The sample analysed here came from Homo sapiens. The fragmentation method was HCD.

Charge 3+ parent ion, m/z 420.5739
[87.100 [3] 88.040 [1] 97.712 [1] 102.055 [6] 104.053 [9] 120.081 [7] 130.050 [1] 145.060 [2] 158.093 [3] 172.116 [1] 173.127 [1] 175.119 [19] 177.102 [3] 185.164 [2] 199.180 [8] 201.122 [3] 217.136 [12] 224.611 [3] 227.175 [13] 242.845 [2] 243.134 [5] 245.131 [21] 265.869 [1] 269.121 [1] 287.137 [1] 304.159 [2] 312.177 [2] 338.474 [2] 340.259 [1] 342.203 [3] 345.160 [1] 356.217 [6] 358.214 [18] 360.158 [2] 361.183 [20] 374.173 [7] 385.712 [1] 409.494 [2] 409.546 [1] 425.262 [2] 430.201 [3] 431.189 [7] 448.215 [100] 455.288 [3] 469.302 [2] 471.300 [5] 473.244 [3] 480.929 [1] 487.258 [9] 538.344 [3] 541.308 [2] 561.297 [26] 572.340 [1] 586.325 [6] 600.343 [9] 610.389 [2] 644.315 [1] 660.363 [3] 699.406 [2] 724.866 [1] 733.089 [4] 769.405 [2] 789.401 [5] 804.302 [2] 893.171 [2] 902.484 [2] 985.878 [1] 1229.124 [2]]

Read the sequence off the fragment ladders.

Converting the precursor at m/z 420.5739 (3+) to neutral mass gives 1258.700 Da.

y ladder, read from the C-terminal end, beginning with water plus a proton (19.018):
y1 175.119: +156.101 = R
y2 304.159: +129.040 = E
y3 361.183: +57.024 = G
y4 448.215: +87.032 = S
y5 561.297: +113.082 = L/I
y6 660.363: +99.066 = V
y7 789.401: +129.038 = E
y8 902.484: +113.083 = L/I
MH+ - last y ion: 357.22 = a gap of unknown composition

Reading from the N-terminal end, the b series starts at a proton (1.007):
b2 245.131: +244.124 = a gap (could be F + P, or L/I + M, in either order)
b3 358.214: +113.083 = L/I
b4 471.300: +113.086 = L/I
b5 600.343: +129.043 = E
b6 699.406: +99.063 = V

Combined: {244.124}LLEVLSGER. These steps give only the mass of each gap. Leu and Ile weigh the same, so both are written L.

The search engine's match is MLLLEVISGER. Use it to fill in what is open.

Gap 244.124 -> ML (244.125)
Calculated mass 1258.696 Da; observed 1258.700 Da.

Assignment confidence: almost certain
Fragment ions:
175.119 y1
304.159 y2
361.183 y3
448.215 y4
224.611 y4++
561.297 y5
660.363 y6
789.401 y7
902.484 y8
245.131 b2
358.214 b3
471.300 b4
600.343 b5
699.406 b6
158.093 y1-NH3
287.137 y2-NH3
430.201 y4-H2O
431.189 y4-NH3
217.136 a2
145.060 internal-SG
173.127 internal-IS-CO
199.180 internal-LL-CO
201.122 internal-IS
227.175 internal-LL
243.134 internal-LE
340.259 internal-LLL
342.203 internal-LEV
356.217 internal-LLE
455.288 internal-LLEV
469.302 internal-LLLE
102.055 imm(E)
104.053 imm(M)